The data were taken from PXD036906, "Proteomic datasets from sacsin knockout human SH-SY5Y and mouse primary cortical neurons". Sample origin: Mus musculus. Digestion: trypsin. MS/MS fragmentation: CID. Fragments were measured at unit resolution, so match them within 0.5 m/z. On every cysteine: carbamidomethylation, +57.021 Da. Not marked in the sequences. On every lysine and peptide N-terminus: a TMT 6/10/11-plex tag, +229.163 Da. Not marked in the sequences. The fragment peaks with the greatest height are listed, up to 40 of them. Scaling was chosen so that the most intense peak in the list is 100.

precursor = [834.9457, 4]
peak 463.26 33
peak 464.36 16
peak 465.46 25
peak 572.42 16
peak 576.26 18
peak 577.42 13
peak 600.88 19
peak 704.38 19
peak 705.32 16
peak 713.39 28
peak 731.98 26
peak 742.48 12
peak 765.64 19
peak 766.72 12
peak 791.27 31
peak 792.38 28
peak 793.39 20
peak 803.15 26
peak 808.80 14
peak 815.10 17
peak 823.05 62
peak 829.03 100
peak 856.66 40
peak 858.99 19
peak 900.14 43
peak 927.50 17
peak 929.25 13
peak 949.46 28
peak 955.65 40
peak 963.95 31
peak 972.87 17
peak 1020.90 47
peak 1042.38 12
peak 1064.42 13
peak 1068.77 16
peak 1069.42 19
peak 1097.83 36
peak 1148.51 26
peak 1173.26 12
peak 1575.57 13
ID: RILEMGITGPEGHALSRPEELEAEAVFR (90%)
Modified residues: only the fixed ones
Molecular formula: C143[13C]4H239N40[15N]O45S
Calculated monoisotopic mass: 3335.7499 Da
Mass error: +1.1 ppm
Matched intensity: 34%
Backbone bonds with an ion: 10 of 27
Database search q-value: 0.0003
Protein: Dihydropyrimidinase-related protein 1 (Crmp1, P97427)
Observed mass: 3335.754 Da
Labelled peaks: 858.99 (y15++) | 927.50 (y16++) | 955.65 (y17++) | 1020.90 (y18++) | 1069.42 (y19++) | 1097.83 (y20++) | 1148.51 (y21++) | 465.46 (b6++) | 572.42 (b8++) | 600.88 (b9++) | 742.48 (b12++) | 949.46 (b24+++) | 972.87 (b25+++) | 713.39 (y19+++ or a4)